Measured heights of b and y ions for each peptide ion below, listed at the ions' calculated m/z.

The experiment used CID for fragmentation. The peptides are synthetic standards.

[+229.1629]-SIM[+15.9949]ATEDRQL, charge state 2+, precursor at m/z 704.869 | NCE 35
BEGIN PEAKS
[416.262,1.00] "y3"
[531.289,0.75] "y4"
[575.292,0.75] "b8^2"
[639.321,0.25] "b9^2"
[648.359,1.00] "b4"
[660.331,0.25] "y5"
[878.449,0.50] "b6"
[993.476,0.75] "b7"
END PEAKS

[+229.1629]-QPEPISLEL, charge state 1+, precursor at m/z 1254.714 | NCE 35
BEGIN PEAKS
[358.229,0.08] "b1"
[455.282,0.02] "b2"
[584.324,0.54] "b3"
[671.397,0.31] "y6"
[681.377,0.05] "b4"
[794.461,0.44] "b5"
[881.493,0.29] "b6"
[897.493,0.63] "y8"
[994.577,0.48] "b7"
[1123.620,1.00] "b8"
END PEAKS

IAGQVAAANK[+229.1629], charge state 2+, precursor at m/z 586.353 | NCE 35
BEGIN PEAKS
[185.128,0.02] "b2"
[242.150,0.02] "b3"
[352.219,0.02] "y5^2"
[370.208,0.15] "b4"
[376.276,0.37] "y1"
[401.753,0.03] "y6^2"
[465.782,0.08] "y7^2"
[469.277,0.40] "b5"
[490.319,0.76] "y2"
[494.293,0.25] "y8^2"
[529.811,0.17] "y9^2"
[540.314,0.35] "b6"
[561.356,0.85] "y3"
[611.351,0.33] "b7"
[632.393,0.68] "y4"
[682.388,0.34] "b8"
[703.430,1.00] "y5"
[796.431,0.12] "b9"
[802.498,0.29] "y6"
[930.557,0.01] "y7"
[987.578,0.04] "y8"
[1058.616,0.01] "y9"
END PEAKS

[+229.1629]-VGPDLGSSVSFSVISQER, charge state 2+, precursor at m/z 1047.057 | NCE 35
BEGIN PEAKS
[329.239,0.12] "b1"
[386.260,0.08] "b2"
[432.220,0.01] "y3"
[483.313,0.01] "b3"
[519.252,0.09] "y4"
[526.772,0.04] "y9^2"
[598.340,1.00] "b4"
[632.336,0.07] "y5"
[711.424,0.13] "b5"
[731.405,0.05] "y6"
[768.445,0.09] "b6"
[818.437,0.13] "y7"
[854.431,0.01] "y16^2"
[855.477,0.09] "b7"
[882.942,0.03] "y17^2"
[942.509,0.11] "b8"
[965.505,0.10] "y8"
[1052.537,0.15] "y9"
[1128.610,0.06] "b10"
[1151.605,0.09] "y10"
[1238.638,0.12] "y11"
[1275.678,0.06] "b11"
[1325.670,0.11] "y12"
[1362.710,0.06] "b12"
[1382.691,0.32] "y13"
[1461.779,0.08] "b13"
[1495.775,0.99] "y14"
[1574.863,0.12] "b14"
[1610.802,0.03] "y15"
[1661.895,0.02] "b15"
[1707.855,0.10] "y16"
[1764.876,0.36] "y17"
[1789.953,0.01] "b16"
[1918.996,0.08] "b17"
END PEAKS

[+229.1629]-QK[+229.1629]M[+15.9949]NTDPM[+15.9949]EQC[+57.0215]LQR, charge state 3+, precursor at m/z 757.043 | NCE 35
BEGIN PEAKS
[539.310,0.08] "b5^2"
[596.823,1.00] "b6^2"
[704.351,0.04] "y5"
[1077.613,0.52] "b5"
END PEAKS

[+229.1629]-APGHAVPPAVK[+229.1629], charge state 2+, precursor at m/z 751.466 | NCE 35
BEGIN PEAKS
[301.207,0.13] "b1"
[370.747,0.01] "y5^2"
[376.276,0.13] "y1"
[455.282,0.02] "b3"
[475.344,0.05] "y2"
[524.329,0.02] "y8^2"
[546.381,0.06] "y3"
[592.340,0.13] "b4"
[601.366,0.13] "y10^2"
[643.434,0.07] "y4"
[663.378,0.32] "b5"
[740.487,1.00] "y5"
[762.446,0.42] "b6"
[839.555,0.16] "y6"
[859.499,0.02] "b7"
[910.592,0.08] "y7"
[1027.589,0.02] "b9"
[1047.651,0.04] "y8"
[1104.673,0.01] "y9"
[1126.657,0.05] "b10"
[1201.725,0.22] "y10"
END PEAKS

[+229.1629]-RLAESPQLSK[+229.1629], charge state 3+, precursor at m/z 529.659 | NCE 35
BEGIN PEAKS
[193.639,0.01] "b1^2"
[250.181,0.02] "b2^2"
[285.700,0.03] "b3^2"
[288.700,0.01] "y3^2"
[350.221,0.46] "b4^2"
[376.276,0.31] "y1"
[386.271,0.02] "b1"
[393.737,0.34] "b5^2"
[401.255,0.26] "y5^2"
[442.264,0.11] "b6^2"
[444.771,0.04] "y6^2"
[463.308,1.00] "y2"
[499.355,0.03] "b2"
[506.293,0.87] "b7^2"
[509.293,0.06] "y7^2"
[544.811,0.02] "y8^2"
[562.835,0.47] "b8^2"
[570.393,0.02] "b3"
[576.392,0.67] "y3"
[606.351,0.19] "b9^2"
[699.435,0.11] "b4"
[704.450,0.11] "y4"
[786.467,0.13] "b5"
[801.503,0.19] "y5"
[888.535,0.12] "y6"
[1011.578,0.07] "b7"
END PEAKS

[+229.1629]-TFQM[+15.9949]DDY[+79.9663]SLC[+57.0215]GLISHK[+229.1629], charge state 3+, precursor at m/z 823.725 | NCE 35
BEGIN PEAKS
[257.171,0.09] "y2^2"
[300.687,0.09] "y3^2"
[331.218,0.11] "b1"
[357.229,0.11] "y4^2"
[376.276,0.67] "y1"
[413.771,0.01] "y5^2"
[442.282,0.09] "y6^2"
[478.286,0.07] "b2"
[513.335,0.46] "y2"
[522.297,0.20] "y7^2"
[578.839,0.12] "y8^2"
[600.367,1.00] "y3"
[606.345,0.20] "b3"
[622.355,0.10] "y9^2"
[713.451,0.57] "y4"
[743.870,0.33] "y10^2"
[753.380,0.21] "b4"
[801.383,0.69] "y11^2"
[826.535,0.02] "y5"
[858.897,0.06] "y12^2"
[868.407,0.15] "b5"
[883.556,0.26] "y6"
[932.415,0.08] "y13^2"
[983.434,0.25] "b6"
[996.444,0.03] "y14^2"
[1043.587,0.18] "y7"
[1047.449,0.17] "b15^2"
[1069.978,0.06] "y15^2"
[1156.671,0.21] "y8"
[1226.464,0.15] "b7"
[1243.703,0.04] "y9"
[1313.496,0.08] "b8"
[1426.580,0.14] "b9"
[1586.611,0.03] "b10"
[1643.632,0.03] "b11"
[1756.716,0.04] "b12"
[1869.800,0.03] "b13"
END PEAKS